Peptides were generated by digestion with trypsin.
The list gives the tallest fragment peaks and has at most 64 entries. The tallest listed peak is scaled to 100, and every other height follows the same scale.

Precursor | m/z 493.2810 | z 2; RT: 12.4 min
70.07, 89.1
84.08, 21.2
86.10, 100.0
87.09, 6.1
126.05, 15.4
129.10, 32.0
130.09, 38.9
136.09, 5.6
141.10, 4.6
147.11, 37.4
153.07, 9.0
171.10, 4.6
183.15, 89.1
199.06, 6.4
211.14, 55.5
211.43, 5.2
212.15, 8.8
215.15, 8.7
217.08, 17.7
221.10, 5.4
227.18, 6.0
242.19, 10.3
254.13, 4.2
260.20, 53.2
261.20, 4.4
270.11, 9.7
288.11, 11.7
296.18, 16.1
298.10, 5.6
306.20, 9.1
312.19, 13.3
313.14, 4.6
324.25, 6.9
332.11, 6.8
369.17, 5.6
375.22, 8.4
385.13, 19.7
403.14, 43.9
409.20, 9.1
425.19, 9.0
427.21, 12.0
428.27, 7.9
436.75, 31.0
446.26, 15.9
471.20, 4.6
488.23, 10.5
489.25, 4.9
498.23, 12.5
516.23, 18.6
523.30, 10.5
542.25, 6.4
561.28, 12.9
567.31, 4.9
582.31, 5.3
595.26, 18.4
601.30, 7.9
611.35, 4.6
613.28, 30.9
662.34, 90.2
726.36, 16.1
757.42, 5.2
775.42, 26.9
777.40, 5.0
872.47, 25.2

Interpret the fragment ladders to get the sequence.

The precursor's neutral mass is 984.547 Da, given m/z 493.2810 and charge 2+.

Take water plus a proton (19.018) as the start and read the y series from the C-terminus:
y1 147.11: +128.09 = K
y2 260.20: +113.09 = L/I
y3 375.22: +115.02 = D
y4 446.26: +71.04 = A
y5 561.28: +115.02 = D
y6 662.34: +101.06 = T
y7 775.42: +113.08 = L/I
y8 872.47: +97.05 = P
Last y -> MH+ (whole peptide): 113.08 = L/I

b fragments, read from the N-terminus, starting with one proton (1.007):
b2 211.14: +210.13 = a mass that would fit L/I + P
b ion 611.35: +400.21 = an unresolved gap
(MH+ - H2O) less the final b ion: 356.19 = an unresolved gap

Peptide matched to the spectrum: LPITDADLK, computed mass 984.549 Da. These steps cannot tell L from I.

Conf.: 0.99
Fragment assignments: 147.11 y1+ | 260.20 y2+ | 375.22 y3+ | 446.26 y4+ | 561.28 y5+ | 662.34 y6+ | 775.42 y7+ | 872.47 y8+ | 436.75 y8++ | 211.14 b2+ | 611.35 b6+ | 726.36 b7+ | 129.10 y1-H2O+ | 130.09 y1-NH3+ | 242.19 y2-H2O+ | 757.42 y7-H2O+ | 183.15 a2+ | 217.08 internal TD | 270.11 internal TDA-H2O | 288.11 internal TDA | 312.19 internal PIT | 403.14 internal TDAD | 613.28 internal PITDAD | 70.07 imm(P) | 84.08 imm(K-NH3) | 86.10 imm(L/I) | 212.15 b2+ M+1 | 261.20 y2+ M+1